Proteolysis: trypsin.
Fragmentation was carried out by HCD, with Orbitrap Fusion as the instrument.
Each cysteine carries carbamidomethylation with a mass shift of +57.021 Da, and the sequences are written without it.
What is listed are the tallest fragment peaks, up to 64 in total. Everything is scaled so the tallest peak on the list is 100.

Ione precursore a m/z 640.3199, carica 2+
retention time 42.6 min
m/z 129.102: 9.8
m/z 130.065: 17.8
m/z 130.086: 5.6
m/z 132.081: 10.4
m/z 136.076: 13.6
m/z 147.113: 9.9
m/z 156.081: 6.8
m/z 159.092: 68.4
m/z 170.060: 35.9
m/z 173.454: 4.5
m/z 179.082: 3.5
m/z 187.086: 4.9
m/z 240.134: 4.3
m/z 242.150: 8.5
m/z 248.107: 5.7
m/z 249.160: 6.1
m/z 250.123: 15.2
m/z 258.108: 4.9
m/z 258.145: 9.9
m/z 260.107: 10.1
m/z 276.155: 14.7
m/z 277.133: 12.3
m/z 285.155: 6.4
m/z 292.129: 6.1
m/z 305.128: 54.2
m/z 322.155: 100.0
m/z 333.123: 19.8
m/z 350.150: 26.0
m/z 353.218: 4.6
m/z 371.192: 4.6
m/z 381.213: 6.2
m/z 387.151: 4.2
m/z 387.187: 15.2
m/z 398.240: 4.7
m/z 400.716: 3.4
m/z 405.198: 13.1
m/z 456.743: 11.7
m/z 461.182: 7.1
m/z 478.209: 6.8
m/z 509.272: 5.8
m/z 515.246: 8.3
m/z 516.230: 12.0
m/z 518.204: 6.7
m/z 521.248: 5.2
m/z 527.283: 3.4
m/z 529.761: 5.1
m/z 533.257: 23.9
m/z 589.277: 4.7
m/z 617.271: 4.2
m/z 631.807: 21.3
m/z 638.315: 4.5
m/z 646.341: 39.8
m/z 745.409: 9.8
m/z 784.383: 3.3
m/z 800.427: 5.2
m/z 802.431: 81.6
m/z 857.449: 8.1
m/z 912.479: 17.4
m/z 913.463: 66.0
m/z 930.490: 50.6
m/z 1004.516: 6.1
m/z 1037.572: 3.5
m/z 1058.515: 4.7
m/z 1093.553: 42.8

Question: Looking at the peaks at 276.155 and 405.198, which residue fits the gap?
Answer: The residue matching the gap of 129.043 is glutamate (E), residue mass 129.043.

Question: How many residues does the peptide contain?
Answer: Its length is 10 residues.

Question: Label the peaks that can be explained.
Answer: [(322.155, "a2+"), (802.431, "y7+"), (159.092, "imm W"), (913.463, "y8-NH3+"), (930.490, "y8+"), (1093.553, "y9+"), (646.341, "y5+"), (350.150, "b2+"), (533.257, "y4+"), (631.807, "prec-NH3++"), (912.479, "y8-H2O+"), (387.187, "y3-H2O+"), (276.155, "y2+"), (136.076, "imm Y"), (405.198, "y3+"), (516.230, "y4-NH3+"), (456.743, "y8-H2O++"), (147.113, "y1+"), (258.145, "y2-H2O+"), (745.409, "y6+"), (129.102, "y1-H2O+"), (242.150, "internal LQ"), (515.246, "y4-H2O+"), (461.182, "b3-NH3+"), (478.209, "b3+"), (518.204, "b4-NH3+"), (285.155, "internal QGV"), (292.129, "internal YQ"), (130.086, "y1-NH3+"), (258.108, "internal QE"), (398.240, "internal QGVL"), (371.192, "internal LQE"), (387.151, "internal QEE"), (617.271, "b5-NH3+")]

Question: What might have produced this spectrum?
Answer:
1) WYQGVLQEEK (99%)